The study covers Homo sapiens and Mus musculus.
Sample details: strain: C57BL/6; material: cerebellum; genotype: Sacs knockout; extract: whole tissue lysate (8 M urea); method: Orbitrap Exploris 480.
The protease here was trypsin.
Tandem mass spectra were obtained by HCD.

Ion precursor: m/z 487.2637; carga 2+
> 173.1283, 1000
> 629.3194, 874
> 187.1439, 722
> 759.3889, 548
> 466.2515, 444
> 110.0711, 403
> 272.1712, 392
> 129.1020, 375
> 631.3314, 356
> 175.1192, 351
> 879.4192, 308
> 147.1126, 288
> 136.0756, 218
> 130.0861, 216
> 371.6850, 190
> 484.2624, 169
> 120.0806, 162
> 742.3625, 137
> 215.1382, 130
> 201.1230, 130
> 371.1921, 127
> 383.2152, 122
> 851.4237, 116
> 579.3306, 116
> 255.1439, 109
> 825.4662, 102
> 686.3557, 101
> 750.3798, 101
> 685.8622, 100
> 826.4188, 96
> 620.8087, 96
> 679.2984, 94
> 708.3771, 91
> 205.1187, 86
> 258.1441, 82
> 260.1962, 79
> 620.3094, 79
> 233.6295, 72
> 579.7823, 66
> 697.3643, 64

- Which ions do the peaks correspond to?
  175.1192 -> y1+ +R, 383.2152 -> y3+ +AH, 484.2624 -> y4+ +T, 631.3314 -> y5+ +F, 759.3889 -> y6+ +Q, 215.1382 -> b2+ +TL, 466.2515 -> y4-H2O+, 233.6295 -> y4-H2O++, 742.3625 -> y6-NH3+, 371.1921 -> y6-H2O++, 371.6850 -> y6-NH3++, 187.1439 -> a2+, 110.0711 -> Imm-H, 120.0806 -> Imm-F

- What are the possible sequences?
  TLQFTAHR (99%)

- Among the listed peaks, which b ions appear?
  b2.

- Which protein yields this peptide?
  ADP-ribosylation factor GTPase-activating protein 1 (Arfgap1, Q9EPJ9, Mus musculus), residues 141 to 148.

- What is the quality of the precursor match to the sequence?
  The m/z calculates to 487.2643, so the error is -1.3 ppm.

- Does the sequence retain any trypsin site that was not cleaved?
  None.